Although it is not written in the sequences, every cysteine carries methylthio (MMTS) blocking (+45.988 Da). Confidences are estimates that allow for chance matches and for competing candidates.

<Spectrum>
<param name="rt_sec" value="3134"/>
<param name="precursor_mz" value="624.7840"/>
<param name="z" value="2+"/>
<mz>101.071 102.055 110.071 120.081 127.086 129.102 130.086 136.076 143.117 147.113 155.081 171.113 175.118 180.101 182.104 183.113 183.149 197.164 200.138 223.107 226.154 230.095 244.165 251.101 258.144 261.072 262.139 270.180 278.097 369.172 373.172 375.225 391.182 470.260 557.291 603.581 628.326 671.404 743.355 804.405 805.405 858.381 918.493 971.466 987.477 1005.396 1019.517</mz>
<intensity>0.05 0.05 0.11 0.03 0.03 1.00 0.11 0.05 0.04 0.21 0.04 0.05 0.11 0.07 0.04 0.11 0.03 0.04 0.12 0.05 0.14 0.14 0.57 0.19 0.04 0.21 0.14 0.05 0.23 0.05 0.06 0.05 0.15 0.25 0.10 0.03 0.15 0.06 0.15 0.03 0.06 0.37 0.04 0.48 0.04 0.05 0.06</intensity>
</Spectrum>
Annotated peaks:
102.055  imm(E)
129.102  y_1-H2O
130.086  y_1-NH3
147.113  y_1
226.154  y_2-H2O
244.165  y_2
261.072  b_2-NH3
278.097  b_2
373.172  b_3-H2O
391.182  b_3
470.260  y_4
557.291  y_5
628.326  y_6
743.355  y_7
858.381  y_8
971.466  y_9
1005.396  b_9
Possible peptides:
1) CKLDDASPEPK: very high, 99%
Modifications: only the fixed ones; Monoisotopic mass: 1247.5526 Da; Matched intensity: 68%; Cleavages seen: 8 of 10; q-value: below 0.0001; Protein's organism: Saccharomyces cerevisiae; Residues the ladder does not order: C1-K2, P8-E9

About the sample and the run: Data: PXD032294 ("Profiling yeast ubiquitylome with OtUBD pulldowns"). The sample analysed here came from Saccharomyces cerevisiae. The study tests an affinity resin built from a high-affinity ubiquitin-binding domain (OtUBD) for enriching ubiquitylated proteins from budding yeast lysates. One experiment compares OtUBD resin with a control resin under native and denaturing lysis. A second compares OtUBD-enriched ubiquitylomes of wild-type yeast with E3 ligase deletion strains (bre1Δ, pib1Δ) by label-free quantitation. Experimental condition: material: whole cell lysate, affinity pulldown eluate; medium: YPD; time: mid-exponential phase. Enzyme used for proteolysis: trypsin. Instrument of acquisition: Q Exactive.